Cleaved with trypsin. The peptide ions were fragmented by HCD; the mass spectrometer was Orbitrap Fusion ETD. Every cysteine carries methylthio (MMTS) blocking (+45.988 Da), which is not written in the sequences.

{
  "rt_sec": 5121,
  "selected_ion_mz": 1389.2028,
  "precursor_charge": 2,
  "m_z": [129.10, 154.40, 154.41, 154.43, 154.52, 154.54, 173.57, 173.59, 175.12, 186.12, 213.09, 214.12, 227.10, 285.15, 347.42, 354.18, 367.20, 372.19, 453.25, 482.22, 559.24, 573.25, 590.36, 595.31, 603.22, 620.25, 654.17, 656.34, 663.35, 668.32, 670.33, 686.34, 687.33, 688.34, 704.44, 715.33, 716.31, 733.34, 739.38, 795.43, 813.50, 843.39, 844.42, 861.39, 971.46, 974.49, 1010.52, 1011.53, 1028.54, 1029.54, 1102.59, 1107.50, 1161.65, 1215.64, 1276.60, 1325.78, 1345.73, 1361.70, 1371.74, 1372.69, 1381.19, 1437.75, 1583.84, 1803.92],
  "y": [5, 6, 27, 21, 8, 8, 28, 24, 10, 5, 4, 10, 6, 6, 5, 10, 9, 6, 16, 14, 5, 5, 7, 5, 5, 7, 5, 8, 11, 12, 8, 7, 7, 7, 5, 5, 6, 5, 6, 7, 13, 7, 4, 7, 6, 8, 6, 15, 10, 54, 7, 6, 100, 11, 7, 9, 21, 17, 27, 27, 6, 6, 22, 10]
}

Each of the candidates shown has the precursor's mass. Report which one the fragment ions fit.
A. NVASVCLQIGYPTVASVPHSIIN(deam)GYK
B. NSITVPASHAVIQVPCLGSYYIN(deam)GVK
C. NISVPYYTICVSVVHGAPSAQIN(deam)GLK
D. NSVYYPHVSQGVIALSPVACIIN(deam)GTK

A
Series b and y, matched ions: 15 for A, 0 for B, 0 for C and 1 for D.

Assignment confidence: almost certain, 98%
Identified fragments: y9 at 1029.54, y15 at 1583.84, b5-H2O at 453.25, y9-H2O at 1011.53, y4 at 482.22, int PHSIIN(deam) at 663.35, y11 at 1215.64, y17 at 1803.92, b2 at 214.12, b4-H2O at 354.18, y3 at 367.20, b9 at 974.49, b8-H2O at 843.39, b6 at 620.25, y7 at 795.43, b8 at 861.39, b7-NH3 at 716.31, b4 at 372.19, b3 at 285.15, a2 at 186.12, b7 at 733.34, y1-H2O at 129.10, y5 at 595.31, b6-NH3 at 603.22, b7-H2O at 715.33